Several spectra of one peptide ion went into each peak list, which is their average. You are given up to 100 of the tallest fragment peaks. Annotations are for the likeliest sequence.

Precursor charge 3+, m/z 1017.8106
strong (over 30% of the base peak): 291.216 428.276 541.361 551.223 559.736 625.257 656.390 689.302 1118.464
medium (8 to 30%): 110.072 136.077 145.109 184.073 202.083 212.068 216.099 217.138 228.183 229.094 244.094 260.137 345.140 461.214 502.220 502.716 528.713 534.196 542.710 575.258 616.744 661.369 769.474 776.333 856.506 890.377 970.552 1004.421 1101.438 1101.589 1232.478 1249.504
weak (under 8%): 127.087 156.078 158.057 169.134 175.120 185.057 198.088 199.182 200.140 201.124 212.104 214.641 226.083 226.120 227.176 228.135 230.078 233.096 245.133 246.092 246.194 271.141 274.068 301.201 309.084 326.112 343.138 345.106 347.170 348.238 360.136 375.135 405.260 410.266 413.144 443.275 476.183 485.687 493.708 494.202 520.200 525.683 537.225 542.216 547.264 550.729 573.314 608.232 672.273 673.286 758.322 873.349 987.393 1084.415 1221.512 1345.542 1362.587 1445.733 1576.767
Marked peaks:
immonium H	110.072
whole tag	145.109
internal SN-H2O	184.073
internal TN-H2O	198.088
internal II-CO	199.182
internal SI	201.124
internal SN	202.083
y2++	214.641
internal TN	216.099
internal MI-CO	217.138
internal NE-H2O	226.083
internal II	227.176
internal NN	229.094
internal MT	233.096
internal NE	244.094
internal MI	245.133
internal NM	246.092
b1+	260.137
y1+	291.216
internal NNN	343.138
internal TNE	345.140
b2+	347.170
internal NNM	360.136
internal NEM	375.135
y2-H2O+	410.266
y2+	428.276
b3+	461.214
internal MTNE	476.183
y3+	541.361
a4+	547.264
b4+	575.258
y4+	656.390
b5-NH3+	672.273
b5-NH3+ M+1	673.286
b5+	689.302
b6-H2O+	758.322
y5+	769.474
b6+	776.333
y6+	856.506
b7-NH3+	873.349
b7+	890.377
y7+	970.552
b8-NH3+	987.393
b8+	1004.421
b9-NH3+	1101.438
y8+	1101.589
b9+	1118.464
a10+	1221.512
b10-NH3+	1232.478
b10+	1249.504
b11+	1362.587
y11+	1445.733
y12+	1576.767
Assignment: (+144.10)-DSNNNSNNNMIIMTNEMNSIDLHK(+144.10) - 99%
Mods: an iTRAQ 4-plex tag on the N-terminus and an iTRAQ 4-plex tag on K24; Chemical formula: C117[13C]6H203N37[15N]2O45S3; Bond coverage: 21 of 23; Residues whose order the peaks leave open: T14-E16

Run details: Sample organism: Plasmodium falciparum. These are HCD spectra.